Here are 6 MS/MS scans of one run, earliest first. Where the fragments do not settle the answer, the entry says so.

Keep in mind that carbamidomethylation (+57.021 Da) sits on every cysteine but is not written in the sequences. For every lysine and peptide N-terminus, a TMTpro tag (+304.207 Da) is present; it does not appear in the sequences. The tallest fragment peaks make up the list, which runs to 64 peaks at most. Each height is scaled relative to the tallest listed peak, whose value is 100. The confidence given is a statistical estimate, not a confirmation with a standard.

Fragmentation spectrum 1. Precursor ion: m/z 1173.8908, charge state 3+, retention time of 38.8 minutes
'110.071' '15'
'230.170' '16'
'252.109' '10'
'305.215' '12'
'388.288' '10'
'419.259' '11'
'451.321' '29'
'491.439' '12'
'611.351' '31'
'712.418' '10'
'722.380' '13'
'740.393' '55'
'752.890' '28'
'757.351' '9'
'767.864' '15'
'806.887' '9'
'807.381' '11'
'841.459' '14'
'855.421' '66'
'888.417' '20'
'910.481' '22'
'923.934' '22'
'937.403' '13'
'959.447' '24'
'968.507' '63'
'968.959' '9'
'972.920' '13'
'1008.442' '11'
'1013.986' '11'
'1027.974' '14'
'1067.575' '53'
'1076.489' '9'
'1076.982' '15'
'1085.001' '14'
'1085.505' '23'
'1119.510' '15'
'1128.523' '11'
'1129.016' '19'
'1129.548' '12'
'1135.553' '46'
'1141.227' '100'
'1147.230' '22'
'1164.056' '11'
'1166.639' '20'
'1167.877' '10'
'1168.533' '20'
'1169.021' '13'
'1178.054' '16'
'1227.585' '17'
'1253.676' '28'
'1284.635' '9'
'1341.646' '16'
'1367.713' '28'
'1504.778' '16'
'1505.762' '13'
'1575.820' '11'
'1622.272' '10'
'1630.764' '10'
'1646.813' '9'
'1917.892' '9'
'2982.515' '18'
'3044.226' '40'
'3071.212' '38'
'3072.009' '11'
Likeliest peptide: NHRESNS[Phospho]NQCVYAAHNSVVIDECK
Estimated confidence: fair
Other contenders: NHRES[Phospho]NSNQCVYAAHNSVVIDECK - speculative
Peak assignments, taking the likeliest candidate:
| m/z | ion |
|---|---|
| 451.32 | y1 |
| 611.35 | y2 |
| 740.39 | y3 |
| 855.42 | y4 |
| 968.51 | y5 |
| 1067.58 | y6 |
| 1166.64 | y7 |
| 1253.68 | y8 |
| 1367.71 | y9 |
| 1504.78 | y10 |
| 752.89 | y10++ |
| 1575.82 | y11 |
| 419.26 | b1 |
| 712.42 | b3 |
| 841.46 | b4 |
| 937.40 | b12++ |
| 972.92 | b13++ |
| 1008.44 | b14++ |
| 1076.98 | b15++ |
| 722.38 | y3-H2O |
| 910.48 | b5-H2O |
| 757.35 | b10-H3PO4++ |
| 806.89 | b11-H3PO4++ |
| 888.42 | b12-H3PO4++ |
| 923.93 | b13-H3PO4++ |
| 1917.89 | b14-H3PO4 |
| 959.45 | b14-H3PO4++ |
| 1027.97 | b15-H3PO4++ |
| 1085.00 | b16-H3PO4++ |
| 1128.52 | b17-H3PO4++ |
| 1178.05 | b18-H3PO4++ |
| 1227.59 | b19-H3PO4++ |
| 1341.65 | b21-H3PO4++ |
| 1141.23 | precursor-H3PO4+++ |
| 1167.88 | precursor-H2O+++ |
| 252.11 | int(HN) |
| 110.07 | imm(H) |
| 305.22 | intact tag |
| 807.38 | b11-H3PO4++ M+1 |
| 1085.51 | b16-H3PO4++ M+1 |
| 1129.02 | b17-H3PO4++ M+1 |

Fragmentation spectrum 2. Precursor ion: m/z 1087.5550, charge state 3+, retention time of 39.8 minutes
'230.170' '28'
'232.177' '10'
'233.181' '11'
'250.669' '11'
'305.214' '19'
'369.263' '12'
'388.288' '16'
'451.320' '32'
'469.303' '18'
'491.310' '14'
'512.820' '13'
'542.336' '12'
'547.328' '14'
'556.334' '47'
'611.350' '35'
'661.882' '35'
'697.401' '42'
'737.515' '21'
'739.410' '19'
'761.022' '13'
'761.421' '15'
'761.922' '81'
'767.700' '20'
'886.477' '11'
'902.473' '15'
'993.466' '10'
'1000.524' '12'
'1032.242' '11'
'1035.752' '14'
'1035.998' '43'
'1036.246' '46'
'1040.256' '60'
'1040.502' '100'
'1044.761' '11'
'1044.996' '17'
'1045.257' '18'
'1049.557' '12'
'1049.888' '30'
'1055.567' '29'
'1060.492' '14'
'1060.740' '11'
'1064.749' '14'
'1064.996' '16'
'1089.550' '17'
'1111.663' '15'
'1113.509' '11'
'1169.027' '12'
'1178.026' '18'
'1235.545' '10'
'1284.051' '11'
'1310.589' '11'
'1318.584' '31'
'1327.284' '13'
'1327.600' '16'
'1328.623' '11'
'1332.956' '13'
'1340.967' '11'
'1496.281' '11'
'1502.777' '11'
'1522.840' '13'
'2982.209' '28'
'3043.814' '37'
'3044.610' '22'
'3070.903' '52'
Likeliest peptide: no reliable match

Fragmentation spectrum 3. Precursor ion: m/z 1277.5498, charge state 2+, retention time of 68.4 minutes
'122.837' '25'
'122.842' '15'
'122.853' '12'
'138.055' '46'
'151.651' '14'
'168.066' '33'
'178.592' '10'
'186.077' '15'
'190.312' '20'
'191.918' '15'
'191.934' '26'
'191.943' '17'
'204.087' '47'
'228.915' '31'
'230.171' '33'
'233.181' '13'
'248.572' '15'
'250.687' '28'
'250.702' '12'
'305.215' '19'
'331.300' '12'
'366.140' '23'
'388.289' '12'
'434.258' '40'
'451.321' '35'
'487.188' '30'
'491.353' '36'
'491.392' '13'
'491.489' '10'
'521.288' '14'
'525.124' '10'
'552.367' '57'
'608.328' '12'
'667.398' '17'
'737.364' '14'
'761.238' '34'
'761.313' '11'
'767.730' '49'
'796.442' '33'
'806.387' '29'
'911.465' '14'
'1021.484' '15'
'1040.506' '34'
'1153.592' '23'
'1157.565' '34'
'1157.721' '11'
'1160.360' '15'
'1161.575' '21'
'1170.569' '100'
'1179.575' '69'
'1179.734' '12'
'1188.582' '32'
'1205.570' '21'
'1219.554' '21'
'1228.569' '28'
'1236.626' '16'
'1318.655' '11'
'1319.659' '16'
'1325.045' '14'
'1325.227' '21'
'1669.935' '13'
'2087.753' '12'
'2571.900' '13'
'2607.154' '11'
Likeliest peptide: ESSES[Phospho]TNTT[Phospho]IEDEDTK
Estimated confidence: fair
Other contenders: ESSEST[Phospho]NTT[Phospho]IEDEDTK - speculative; ESSES[Phospho]TNT[Phospho]TIEDEDTK - speculative
Peak assignments, taking the likeliest candidate:
| m/z | ion |
|---|---|
| 451.32 | y1 |
| 552.37 | y2 |
| 667.40 | y3 |
| 796.44 | y4 |
| 911.47 | y5 |
| 1040.51 | y6 |
| 1153.59 | y7 |
| 434.26 | b1 |
| 521.29 | b2 |
| 608.33 | b3 |
| 737.36 | b4 |
| 1236.63 | y8-H3PO4 |
| 806.39 | b5-H3PO4 |
| 1021.48 | b7-H3PO4 |
| 1228.57 | precursor-H3PO4++ |
| 305.22 | intact tag |

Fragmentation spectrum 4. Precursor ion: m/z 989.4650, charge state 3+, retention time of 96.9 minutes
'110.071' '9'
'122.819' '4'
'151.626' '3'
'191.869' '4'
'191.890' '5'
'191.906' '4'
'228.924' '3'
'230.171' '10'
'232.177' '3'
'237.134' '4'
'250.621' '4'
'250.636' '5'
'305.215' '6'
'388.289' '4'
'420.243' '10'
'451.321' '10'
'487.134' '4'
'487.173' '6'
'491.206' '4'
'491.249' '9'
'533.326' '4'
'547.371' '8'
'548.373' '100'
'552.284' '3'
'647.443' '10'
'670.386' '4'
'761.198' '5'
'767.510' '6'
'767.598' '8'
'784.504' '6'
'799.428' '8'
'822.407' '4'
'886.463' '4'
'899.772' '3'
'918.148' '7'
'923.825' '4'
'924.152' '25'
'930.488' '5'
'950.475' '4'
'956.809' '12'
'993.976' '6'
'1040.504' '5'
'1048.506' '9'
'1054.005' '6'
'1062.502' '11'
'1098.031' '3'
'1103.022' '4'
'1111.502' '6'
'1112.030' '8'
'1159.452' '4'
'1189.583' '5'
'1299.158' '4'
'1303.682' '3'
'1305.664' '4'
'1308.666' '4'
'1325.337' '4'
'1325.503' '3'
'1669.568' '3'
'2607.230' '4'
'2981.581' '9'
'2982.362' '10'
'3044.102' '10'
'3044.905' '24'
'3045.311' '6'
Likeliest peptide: DLHESS[Phospho]FSLS[Phospho]GSQIDDHVPK
Estimated confidence: speculative
Other contenders: DLHESS[Phospho]FSLSGS[Phospho]QIDDHVPK - speculative; DLHESSFS[Phospho]LSGS[Phospho]QIDDHVPK - speculative; DLHESSFS[Phospho]LS[Phospho]GSQIDDHVPK - speculative
Peak assignments, taking the likeliest candidate:
| m/z | ion |
|---|---|
| 451.32 | y1 |
| 548.37 | y2 |
| 647.44 | y3 |
| 784.50 | y4 |
| 420.24 | b1 |
| 533.33 | b2 |
| 670.39 | b3 |
| 799.43 | b4 |
| 886.46 | b5 |
| 1189.58 | b8-H3PO4 |
| 1111.50 | b17-H3PO4++ |
| 956.81 | precursor-H3PO4+++ |
| 110.07 | imm(H) |
| 305.22 | intact tag |

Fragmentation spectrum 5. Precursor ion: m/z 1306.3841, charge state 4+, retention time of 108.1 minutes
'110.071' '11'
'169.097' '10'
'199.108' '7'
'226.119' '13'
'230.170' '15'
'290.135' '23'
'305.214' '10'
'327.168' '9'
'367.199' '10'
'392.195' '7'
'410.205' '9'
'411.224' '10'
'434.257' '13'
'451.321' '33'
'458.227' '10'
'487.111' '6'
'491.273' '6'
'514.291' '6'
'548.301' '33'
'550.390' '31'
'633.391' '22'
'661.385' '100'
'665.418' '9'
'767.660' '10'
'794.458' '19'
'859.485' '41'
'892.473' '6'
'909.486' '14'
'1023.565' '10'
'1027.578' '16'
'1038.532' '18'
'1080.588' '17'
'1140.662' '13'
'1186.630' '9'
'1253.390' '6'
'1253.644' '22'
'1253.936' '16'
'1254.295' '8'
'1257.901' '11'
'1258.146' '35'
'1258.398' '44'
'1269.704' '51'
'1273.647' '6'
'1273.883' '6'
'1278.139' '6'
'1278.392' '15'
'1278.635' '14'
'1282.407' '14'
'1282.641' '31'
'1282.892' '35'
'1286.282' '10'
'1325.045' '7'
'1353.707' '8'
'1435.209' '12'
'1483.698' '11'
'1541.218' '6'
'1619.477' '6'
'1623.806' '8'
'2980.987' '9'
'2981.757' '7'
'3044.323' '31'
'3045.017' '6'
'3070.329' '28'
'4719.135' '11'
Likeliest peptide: ENIPTPALEPQTTVIHNPDGNKES[Phospho]TESS[Phospho]NTTIEDEDVK
Estimated confidence: speculative
Other contenders: ENIPTPALEPQTTVIHNPDGNKES[Phospho]TES[Phospho]SNTTIEDEDVK - speculative; ENIPTPALEPQTTVIHNPDGNKEST[Phospho]ESS[Phospho]NTTIEDEDVK - speculative; ENIPTPALEPQTTVIHNPDGNKEST[Phospho]ES[Phospho]SNTTIEDEDVK - speculative
Peak assignments, taking the likeliest candidate:
| m/z | ion |
|---|---|
| 451.32 | y1 |
| 550.39 | y2 |
| 665.42 | y3 |
| 794.46 | y4 |
| 909.49 | y5 |
| 1038.53 | y6 |
| 1353.71 | y9 |
| 434.26 | b1 |
| 548.30 | b2 |
| 661.39 | b3 |
| 859.49 | b5 |
| 1027.58 | b7 |
| 1140.66 | b8 |
| 1269.70 | b9 |
| 1023.57 | b16++ |
| 1080.59 | b17++ |
| 1186.63 | b19++ |
| 1623.81 | y12-H3PO4 |
| 633.39 | a3 |
| 169.10 | int(PA) |
| 199.11 | int(PT) |
| 226.12 | int(PQ) |
| 327.17 | int(PQT) |
| 367.20 | int(PTPA) |
| 411.22 | int(PALE) |
| 110.07 | imm(H) |
| 305.21 | intact tag |

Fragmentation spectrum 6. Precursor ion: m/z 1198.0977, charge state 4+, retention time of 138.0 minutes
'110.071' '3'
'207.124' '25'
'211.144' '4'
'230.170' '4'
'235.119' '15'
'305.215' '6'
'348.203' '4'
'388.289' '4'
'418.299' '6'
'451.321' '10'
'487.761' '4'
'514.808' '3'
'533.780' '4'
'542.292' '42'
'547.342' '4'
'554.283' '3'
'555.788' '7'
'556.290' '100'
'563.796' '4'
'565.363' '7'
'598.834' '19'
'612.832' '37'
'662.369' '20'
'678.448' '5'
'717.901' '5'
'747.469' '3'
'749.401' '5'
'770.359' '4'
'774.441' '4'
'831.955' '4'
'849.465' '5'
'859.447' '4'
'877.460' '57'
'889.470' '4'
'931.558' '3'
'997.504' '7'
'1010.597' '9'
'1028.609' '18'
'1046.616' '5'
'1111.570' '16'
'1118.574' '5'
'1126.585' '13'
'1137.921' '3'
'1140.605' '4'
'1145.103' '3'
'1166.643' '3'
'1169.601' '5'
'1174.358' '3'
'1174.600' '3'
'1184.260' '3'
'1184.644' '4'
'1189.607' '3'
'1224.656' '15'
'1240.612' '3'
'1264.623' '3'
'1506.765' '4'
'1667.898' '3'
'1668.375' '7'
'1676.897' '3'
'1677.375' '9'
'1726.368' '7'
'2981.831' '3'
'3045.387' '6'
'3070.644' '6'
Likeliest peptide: IEDSQPHIPLIDDTDLEEDAALKQNSS[Phospho]PPSS[Phospho]LNK
Estimated confidence: fair
Other contenders: IEDSQPHIPLIDDTDLEEDAALKQNSS[Phospho]PPS[Phospho]SLNK - speculative; IEDSQPHIPLIDDTDLEEDAALKQNS[Phospho]SPPSS[Phospho]LNK - speculative
Peak assignments, taking the likeliest candidate:
| m/z | ion |
|---|---|
| 451.32 | y1 |
| 565.36 | y2 |
| 678.45 | y3 |
| 1126.59 | y7 |
| 563.80 | y7++ |
| 418.30 | b1 |
| 547.34 | b2 |
| 662.37 | b3 |
| 749.40 | b4 |
| 877.46 | b5 |
| 1111.57 | b7 |
| 556.29 | b7++ |
| 1224.66 | b8 |
| 612.83 | b8++ |
| 717.90 | b10++ |
| 774.44 | b11++ |
| 831.96 | b12++ |
| 889.47 | b13++ |
| 997.50 | b15++ |
| 1118.57 | b17++ |
| 1240.61 | b19++ |
| 747.47 | y4-H3PO4 |
| 931.56 | y6-H3PO4 |
| 1028.61 | y7-H3PO4 |
| 514.81 | y7-H3PO4++ |
| 859.45 | b5-H2O |
| 849.47 | a5 |
| 207.12 | int(PH-CO) |
| 211.14 | int(IP) |
| 235.12 | int(PH) |
| 348.20 | int(PHI) |
| 554.28 | int(PLIDD) |
| 110.07 | imm(H) |
| 305.22 | intact tag |

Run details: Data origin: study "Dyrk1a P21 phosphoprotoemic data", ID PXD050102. Sample organism: Mus musculus. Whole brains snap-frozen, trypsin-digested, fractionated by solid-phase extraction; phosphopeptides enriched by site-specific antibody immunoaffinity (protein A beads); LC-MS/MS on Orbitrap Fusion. Recorded for this sample: material: whole brain; time: postnatal day 21; extract: phosphopeptide immunoaffinity enrichment. The protease here was trypsin. The mass spectrometer used was Orbitrap Fusion, with HCD as the fragmentation method.